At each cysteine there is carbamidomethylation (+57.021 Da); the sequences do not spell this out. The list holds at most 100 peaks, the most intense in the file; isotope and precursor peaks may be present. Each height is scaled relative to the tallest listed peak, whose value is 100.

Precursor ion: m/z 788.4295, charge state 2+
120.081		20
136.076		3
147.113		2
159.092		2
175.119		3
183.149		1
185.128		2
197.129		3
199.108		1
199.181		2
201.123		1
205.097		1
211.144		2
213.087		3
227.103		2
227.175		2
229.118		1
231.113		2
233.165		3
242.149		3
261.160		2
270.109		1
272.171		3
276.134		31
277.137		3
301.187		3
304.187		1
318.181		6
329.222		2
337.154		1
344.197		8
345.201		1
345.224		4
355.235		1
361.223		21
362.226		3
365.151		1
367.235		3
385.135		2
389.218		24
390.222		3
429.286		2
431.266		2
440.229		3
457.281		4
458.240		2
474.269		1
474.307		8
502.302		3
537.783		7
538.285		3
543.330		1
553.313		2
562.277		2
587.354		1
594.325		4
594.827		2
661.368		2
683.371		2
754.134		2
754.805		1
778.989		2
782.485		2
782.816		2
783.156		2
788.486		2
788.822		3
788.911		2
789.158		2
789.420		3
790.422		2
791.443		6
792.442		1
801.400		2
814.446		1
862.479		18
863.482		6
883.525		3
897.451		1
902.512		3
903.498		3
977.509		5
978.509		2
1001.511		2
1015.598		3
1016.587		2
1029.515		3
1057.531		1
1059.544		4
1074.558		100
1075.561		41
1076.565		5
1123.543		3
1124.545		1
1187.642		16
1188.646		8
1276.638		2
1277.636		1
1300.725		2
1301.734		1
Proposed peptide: AGFILPDAGFLEGLR
Confidence: 99%
Elemental formula: C74H114N18O20; Bond coverage: 10 of 14; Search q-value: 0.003; From protein: Glutamate-1-semialdehyde 2,1-aminomutase (hemL, Q55665); Residues: 218-232; Measured neutral mass: 1574.844 Da; Peptide ends: one end was not made by the enzyme
Peak assignments: [(175.12, "y1 +R"), (345.22, "y3 +GL"), (474.27, "y4 +E"), (587.35, "y5 +L"), (791.44, "y7 +GF"), (862.48, "y8 +A"), (977.51, "y9 +D"), (1074.56, "y10 +P"), (537.78, "y10²⁺"), (1187.64, "y11 +L"), (594.33, "y11²⁺"), (1300.73, "y12 +I"), (276.13, "b3 +AGF"), (389.22, "b4 +I"), (502.30, "b5 +L"), (1057.53, "y10-NH3"), (361.22, "a4"), (474.31, "a5"), (183.15, "int(LP-CO)"), (199.18, "int(IL-CO)"), (205.10, "int(GF)"), (211.14, "int(LP)"), (213.09, "int(PD)"), (227.18, "int(IL)"), (233.17, "int(FI-CO)"), (261.16, "int(FI)"), (318.18, "int(GFI)"), (431.27, "int(GFIL)"), (120.08, "imm F"), (277.14, "b3+i"), (362.23, "a4+i"), (390.22, "b4+i"), (538.29, "y10²⁺+i"), (594.83, "y11²⁺+i"), (792.44, "y7+i"), (863.48, "y8+i"), (978.51, "y9+i"), (1075.56, "y10+i"), (1076.57, "y10+2i"), (1188.65, "y11+i"), (1301.73, "y12+i")]

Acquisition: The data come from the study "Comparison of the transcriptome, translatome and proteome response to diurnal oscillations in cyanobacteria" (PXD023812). Organism: Synechocystis sp. PCC 6803 substr. GT-I. The sample: strain: PCC 6803 substrain GT-I; material: cells; medium: BG-11; setting: turbidostat photobioreactor, artificial day-night light regime, 7% CO2. Proteins were subjected to digestion with trypsin. Instrument used: Q Exactive HF. Fragmentation used: HCD.